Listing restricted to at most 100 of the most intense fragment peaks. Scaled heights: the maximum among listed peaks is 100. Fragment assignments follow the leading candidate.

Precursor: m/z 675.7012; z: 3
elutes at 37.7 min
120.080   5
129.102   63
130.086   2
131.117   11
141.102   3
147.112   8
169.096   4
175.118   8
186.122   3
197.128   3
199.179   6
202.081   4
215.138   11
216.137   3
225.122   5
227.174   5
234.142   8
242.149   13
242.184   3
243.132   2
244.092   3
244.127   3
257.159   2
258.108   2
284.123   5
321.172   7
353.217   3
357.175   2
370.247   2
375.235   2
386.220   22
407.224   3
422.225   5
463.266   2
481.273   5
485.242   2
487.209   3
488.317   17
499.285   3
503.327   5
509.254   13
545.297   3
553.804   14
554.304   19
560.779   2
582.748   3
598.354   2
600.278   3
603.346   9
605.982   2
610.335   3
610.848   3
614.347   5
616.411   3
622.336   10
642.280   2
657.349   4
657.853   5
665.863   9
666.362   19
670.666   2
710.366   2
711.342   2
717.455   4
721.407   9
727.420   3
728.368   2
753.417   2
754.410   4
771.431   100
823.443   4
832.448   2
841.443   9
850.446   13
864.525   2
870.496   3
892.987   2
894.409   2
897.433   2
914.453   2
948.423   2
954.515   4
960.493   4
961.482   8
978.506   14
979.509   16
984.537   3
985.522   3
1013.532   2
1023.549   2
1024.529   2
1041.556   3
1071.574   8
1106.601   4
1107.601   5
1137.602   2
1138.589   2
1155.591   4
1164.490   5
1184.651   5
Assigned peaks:
175.118  y1
225.122  b2-NH3
242.149  b2
284.123  internal PAD
386.220  y7 2+
485.242  b4
487.209  internal NEDK
488.317  y4
603.346  y5
657.349  y6-NH3
711.342  b6-NH3
728.368  b6
753.417  y7-H2O
754.410  y7-NH3
771.431  y7
823.443  b7-H2O
841.443  b7
870.496  y8
954.515  b8
984.537  y9
1023.549  b9-H2O
1024.529  b9-NH3
1041.556  b9
1071.574  y10
1137.602  b10-H2O
1138.589  b10-NH3
1155.591  b10
1184.651  y11
Matches:
* LQNEDKIISNVPADSLIR	high, 99%
PTMs: none | Chemical formula: C87H149N25O30 | Share of listed intensity explained: 37% | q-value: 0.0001 | Observed mass: 2024.082 Da | Order not fixed by the main ion series: L1-Q2, N3-E4, D5-K6, P12-A13, S15-I17

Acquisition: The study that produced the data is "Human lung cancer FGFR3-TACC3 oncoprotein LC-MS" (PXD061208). Biological source: Homo sapiens. Recorded for this sample: strain: A549; material: cell lysate immunoprecipitate; extract: anti-FLAG immunoprecipitation. Digested with trypsin. The instrument in this experiment was Orbitrap Exploris 480; ions were fragmented by HCD.